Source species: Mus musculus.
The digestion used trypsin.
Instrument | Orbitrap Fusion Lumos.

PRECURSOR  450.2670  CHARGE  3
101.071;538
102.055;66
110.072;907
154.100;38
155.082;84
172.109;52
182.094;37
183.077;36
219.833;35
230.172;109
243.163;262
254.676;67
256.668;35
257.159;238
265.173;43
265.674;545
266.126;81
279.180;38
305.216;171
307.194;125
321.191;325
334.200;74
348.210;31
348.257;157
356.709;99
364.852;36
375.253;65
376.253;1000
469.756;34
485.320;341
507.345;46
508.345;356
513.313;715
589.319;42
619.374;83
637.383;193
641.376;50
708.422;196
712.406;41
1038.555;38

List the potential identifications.
[+304.2071]-AHQAEGK[+304.2071] (confidence 98%)

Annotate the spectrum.
376.253 -> b1, 110.072 -> imm(H), 513.313 -> b2, 101.071 -> imm(Q), 508.345 -> y2, 485.320 -> a2, 321.191 -> b3++, 257.159 -> b2++, 708.422 -> y4, 637.383 -> y3, 305.216 -> tag ion, 348.257 -> a1, 356.709 -> b4++, 619.374 -> y3-H2O, 266.126 -> HQ internal, 254.676 -> y2++, 102.055 -> imm(E), 641.376 -> b3, 712.406 -> b4

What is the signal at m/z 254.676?
That's y2++ at m/z 254.676, in other words the last 2 residues (GK), charge 2+.

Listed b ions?
b1, b2, b3 and b4.

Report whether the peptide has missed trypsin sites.
No missed sites.